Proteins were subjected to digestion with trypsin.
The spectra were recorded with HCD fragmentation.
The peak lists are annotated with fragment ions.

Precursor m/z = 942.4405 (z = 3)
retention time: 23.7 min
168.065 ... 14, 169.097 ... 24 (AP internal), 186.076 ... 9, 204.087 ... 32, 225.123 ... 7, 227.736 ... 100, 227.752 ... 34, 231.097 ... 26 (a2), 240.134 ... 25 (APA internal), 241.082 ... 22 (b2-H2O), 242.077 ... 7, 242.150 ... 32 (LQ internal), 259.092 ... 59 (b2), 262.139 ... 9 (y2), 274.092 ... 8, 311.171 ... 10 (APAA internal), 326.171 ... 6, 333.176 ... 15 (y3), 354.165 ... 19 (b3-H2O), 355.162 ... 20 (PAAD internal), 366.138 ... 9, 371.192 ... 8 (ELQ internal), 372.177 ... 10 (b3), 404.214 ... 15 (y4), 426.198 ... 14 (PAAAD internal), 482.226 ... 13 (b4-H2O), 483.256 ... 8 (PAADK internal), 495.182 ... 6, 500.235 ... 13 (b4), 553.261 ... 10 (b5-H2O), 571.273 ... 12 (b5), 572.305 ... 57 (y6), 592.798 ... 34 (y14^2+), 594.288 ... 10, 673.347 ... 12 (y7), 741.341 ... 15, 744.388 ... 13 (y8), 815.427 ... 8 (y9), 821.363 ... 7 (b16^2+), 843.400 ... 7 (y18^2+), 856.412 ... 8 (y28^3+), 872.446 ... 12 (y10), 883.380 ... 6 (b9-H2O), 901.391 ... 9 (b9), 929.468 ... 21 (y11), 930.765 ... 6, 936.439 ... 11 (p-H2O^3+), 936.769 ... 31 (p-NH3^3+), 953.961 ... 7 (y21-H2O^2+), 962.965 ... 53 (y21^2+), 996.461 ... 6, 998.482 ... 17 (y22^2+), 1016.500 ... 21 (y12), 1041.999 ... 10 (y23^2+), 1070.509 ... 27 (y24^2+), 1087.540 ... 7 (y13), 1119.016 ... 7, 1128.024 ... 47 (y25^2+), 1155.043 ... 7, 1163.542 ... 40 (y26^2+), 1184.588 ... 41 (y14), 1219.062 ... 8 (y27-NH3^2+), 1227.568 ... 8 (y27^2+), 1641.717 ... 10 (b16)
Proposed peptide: EELQAN(+0.98)GSAPAADKEEPASGGAATPAAADK, 0.99
Molecular formula: C116H185N33O49
Monoisotopic mass: 2824.2999 Da
Mass error: -0.1 ppm
Explained intensity: 76%
Cleavages seen: 21 of 29
Neutral mass: 2824.300 Da
Order taken from the database: P10-A12, D13-E16, P25-A26, D29-K30